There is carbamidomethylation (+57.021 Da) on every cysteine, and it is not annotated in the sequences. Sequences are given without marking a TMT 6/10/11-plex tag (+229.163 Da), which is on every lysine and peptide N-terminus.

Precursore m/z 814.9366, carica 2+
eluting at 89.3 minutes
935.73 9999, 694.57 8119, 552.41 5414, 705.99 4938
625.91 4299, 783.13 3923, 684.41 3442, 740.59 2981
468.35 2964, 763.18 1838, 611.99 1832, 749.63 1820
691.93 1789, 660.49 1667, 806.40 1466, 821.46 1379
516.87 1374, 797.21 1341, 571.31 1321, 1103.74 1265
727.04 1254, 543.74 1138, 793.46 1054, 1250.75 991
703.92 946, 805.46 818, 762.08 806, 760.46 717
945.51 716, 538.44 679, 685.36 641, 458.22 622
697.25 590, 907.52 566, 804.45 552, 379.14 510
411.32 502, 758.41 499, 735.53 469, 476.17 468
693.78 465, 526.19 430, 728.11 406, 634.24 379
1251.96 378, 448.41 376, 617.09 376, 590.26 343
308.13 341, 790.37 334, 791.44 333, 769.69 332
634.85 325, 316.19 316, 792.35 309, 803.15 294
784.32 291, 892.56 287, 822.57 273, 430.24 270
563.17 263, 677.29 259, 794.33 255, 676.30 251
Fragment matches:
  379.14 y3
  526.19 y4
  694.57 y6
  945.51 y8
  458.22 b2
  571.31 b3
  684.41 b4
  821.46 b5
  935.73 b6
  468.35 b6^2
  516.87 b7^2
  1103.74 b8
  552.41 b8^2
  1250.75 b9
  625.91 b9^2
  705.99 b10^2
  749.63 b11^2
  676.30 y6-H2O
  790.37 y7-H2O
  430.24 a2
  793.46 a5
  685.36 b4 iso1
  822.57 b5 iso1
Peptide call: VELLHNPAFCSL
Assignment confidence: very high
Formula: C71[13C]4H118N17[15N]O20S | Precursor mass error: -0.5 ppm | Explained intensity: 61% | Backbone bonds with an ion: 10 of 11 | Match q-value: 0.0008 | Taxon: Homo sapiens | Termini: one end was not made by the enzyme | Residues the ladder does not order: V1-E2

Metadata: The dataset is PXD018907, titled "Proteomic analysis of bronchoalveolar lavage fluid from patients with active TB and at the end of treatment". Biological source: Homo sapiens. Experimental condition: material: bronchoalveolar lavage fluid supernatant; mixed groups: active TB pretreatment and end of treatment in one TMT set; extract: albumin and IgG depleted, C18 StageTip fractionated peptides; fraction: fraction 7. Proteolysis was carried out with trypsin. Recorded with CID fragmentation (instrument: Orbitrap Fusion Lumos). Fragment tolerance: 0.5 m/z.